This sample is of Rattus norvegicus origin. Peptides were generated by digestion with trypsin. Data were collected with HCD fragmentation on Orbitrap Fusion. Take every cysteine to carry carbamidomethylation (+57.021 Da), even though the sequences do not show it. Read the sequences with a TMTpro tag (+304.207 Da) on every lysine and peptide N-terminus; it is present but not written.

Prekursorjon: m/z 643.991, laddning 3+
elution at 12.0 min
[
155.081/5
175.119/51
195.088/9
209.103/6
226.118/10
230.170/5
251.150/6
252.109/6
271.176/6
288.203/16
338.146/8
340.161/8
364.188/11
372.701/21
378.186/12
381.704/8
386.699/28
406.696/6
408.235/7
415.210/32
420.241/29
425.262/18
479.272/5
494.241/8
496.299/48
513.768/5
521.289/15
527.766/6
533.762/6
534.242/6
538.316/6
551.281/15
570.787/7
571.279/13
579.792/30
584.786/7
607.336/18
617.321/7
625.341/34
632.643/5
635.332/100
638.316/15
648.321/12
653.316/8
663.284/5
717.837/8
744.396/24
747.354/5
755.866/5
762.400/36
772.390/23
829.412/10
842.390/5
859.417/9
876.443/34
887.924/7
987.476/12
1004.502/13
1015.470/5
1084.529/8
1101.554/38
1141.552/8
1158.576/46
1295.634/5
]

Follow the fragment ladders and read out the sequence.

The precursor at m/z 643.991, charge 3+, has a neutral mass of 1928.951 Da.

From the C-terminus, the y series, with water plus one proton (19.018) as its origin:
y1 175.119: +156.101 = R
y2 288.203: +113.084 = L/I
y3 425.262: +137.059 = H
y4 496.299: +71.037 = A
y5 625.341: +129.042 = E
y6 762.400: +137.059 = H
y7 876.443: +114.043 = N
y8 1004.502: +128.059 = Q
y9 1101.554: +97.052 = P
y10 1158.576: +57.022 = G
y11 1295.634: +137.058 = H
Remaining mass between the last y ion and MH+: 634.32 = a gap, left open

Stepping through the b ions from the N-terminus, beginning from a proton (1.007):
b1 420.241: +419.234 = D with the terminal +304.21
b2 521.289: +101.048 = T
b3 635.332: +114.043 = N
b4 772.390: +137.058 = H
b5 829.412: +57.022 = G

The peptide assignment is DTNHGPQNHEAHLR, for which the calculated mass is 1928.953 Da. Note that the steps do not separate L from I.

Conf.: 0.99
Marked peaks: int. GP 155.081; y1 175.119; int. HG 195.088; int. AH 209.103; int. PQ 226.118; int. HL 251.150; int. NH 252.109; y2-NH3 271.176; y2 288.203; int. HEA 338.146; int. PQN 340.161; y6-H2O++ 372.701; b4-NH3++ 378.186; y6++ 381.704; b4++ 386.699; b5-NH3++ 406.696; y3-NH3 408.235; b5++ 415.210; b1 420.241; y3 425.262; y4-NH3 479.272; y8-NH3++ 494.241; y4 496.299; b2 521.289; b7++ 527.766; y9++ 551.281; y10-H2O++ 570.787; y10-NH3++ 571.279; y10++ 579.792; b8++ 584.786; a3 607.336; b3-H2O 617.321; y5 625.341; b3 635.332; p-NH3+++ 638.316; y11++ 648.321; b9++ 653.316; b10++ 717.837; y6-H2O 744.396; y13-NH3++ 747.354; y13++ 755.866; y6 762.400; b4 772.390; b5 829.412; y7-NH3 859.417; y7 876.443; y8-NH3 987.476; y8 1004.502; y9-NH3 1084.529; y9 1101.554; y10-NH3 1141.552; y10 1158.576; y11 1295.634